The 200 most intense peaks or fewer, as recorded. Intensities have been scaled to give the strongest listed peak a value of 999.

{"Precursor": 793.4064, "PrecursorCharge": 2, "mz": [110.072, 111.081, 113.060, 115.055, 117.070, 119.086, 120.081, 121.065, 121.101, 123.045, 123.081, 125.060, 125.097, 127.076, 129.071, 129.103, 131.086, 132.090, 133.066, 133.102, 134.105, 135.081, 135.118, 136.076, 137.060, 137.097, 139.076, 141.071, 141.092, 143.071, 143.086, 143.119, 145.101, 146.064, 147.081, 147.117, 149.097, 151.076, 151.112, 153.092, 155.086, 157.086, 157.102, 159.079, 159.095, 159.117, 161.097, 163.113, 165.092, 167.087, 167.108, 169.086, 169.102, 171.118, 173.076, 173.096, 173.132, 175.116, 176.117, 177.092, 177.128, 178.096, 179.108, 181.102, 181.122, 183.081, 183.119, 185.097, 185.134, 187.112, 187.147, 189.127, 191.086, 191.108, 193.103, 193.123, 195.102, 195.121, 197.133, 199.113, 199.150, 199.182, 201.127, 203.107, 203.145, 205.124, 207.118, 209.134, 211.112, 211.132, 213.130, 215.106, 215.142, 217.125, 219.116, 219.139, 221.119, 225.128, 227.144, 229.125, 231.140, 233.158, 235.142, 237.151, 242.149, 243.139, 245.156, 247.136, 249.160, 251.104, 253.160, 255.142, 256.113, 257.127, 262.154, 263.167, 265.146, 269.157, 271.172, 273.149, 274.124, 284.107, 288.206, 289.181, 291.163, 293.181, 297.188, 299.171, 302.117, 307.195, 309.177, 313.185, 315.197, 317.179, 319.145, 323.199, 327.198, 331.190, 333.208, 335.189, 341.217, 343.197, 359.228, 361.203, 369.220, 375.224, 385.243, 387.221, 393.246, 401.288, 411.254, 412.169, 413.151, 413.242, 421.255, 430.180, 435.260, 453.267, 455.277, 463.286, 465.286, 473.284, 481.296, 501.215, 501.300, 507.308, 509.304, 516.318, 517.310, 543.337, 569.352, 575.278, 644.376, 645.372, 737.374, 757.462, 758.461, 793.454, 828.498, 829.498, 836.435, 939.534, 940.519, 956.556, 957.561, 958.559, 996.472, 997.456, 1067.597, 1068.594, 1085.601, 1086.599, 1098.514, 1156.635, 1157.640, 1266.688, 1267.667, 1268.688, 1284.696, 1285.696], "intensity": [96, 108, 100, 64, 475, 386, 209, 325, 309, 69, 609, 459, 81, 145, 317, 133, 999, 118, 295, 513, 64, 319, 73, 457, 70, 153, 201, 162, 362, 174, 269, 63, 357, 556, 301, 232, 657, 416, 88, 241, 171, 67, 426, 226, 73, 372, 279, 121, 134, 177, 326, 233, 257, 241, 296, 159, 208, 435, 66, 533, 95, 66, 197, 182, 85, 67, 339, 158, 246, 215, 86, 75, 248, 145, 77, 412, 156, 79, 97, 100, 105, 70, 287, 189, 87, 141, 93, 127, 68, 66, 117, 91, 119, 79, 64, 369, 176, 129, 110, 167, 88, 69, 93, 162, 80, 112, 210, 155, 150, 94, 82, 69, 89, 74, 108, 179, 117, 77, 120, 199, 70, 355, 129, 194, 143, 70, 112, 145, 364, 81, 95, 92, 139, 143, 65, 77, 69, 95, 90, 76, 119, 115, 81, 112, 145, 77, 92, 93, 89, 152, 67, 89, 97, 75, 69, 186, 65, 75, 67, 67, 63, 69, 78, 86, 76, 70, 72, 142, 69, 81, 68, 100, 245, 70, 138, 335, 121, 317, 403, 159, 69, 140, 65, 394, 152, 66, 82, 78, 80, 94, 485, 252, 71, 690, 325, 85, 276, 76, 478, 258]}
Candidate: (ac)-MQQAEQALQDILR
Estimated confidence: 80%
Alternative assignments: something unlisted [20%]
Peak assignments: a1+ 146.064; y1+ 175.116; a2+ 274.124; b2-H2O+ 284.107; y2+ 288.206; b2+ 302.117; y3+ 401.288; b3-H2O+ 412.169; b3-NH3+ 413.151; b3+ 430.180; b4+ 501.215; y4+ 516.318; y5+ 644.376; y6+ 757.462; y6+ isotope 758.461; y7+ 828.498; y7+ isotope 829.498; y8-NH3+ 939.534; y8+ 956.556; y8+ isotope 957.561; y8+ 2nd isotope 958.559; y9-H2O+ 1067.597; y9-H2O+ isotope 1068.594; y9+ 1085.601; y9+ isotope 1086.599; y10+ 1156.635; y10+ isotope 1157.640; y11-H2O+ 1266.688; y11-NH3+ 1267.667; y11+ 1284.696; y11+ isotope 1285.696

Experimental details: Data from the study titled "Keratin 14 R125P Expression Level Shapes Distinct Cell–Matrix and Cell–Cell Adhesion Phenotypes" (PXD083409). The sample was obtained from Homo sapiens. Sample conditions: material: integrin adhesion complexes from keratinocytes; time: 72 h culture; extract: DTBP-crosslinked integrin adhesion complex isolation, in-gel trypsin digestion. Proteolysis: trypsin. Instrument = Q Exactive HF.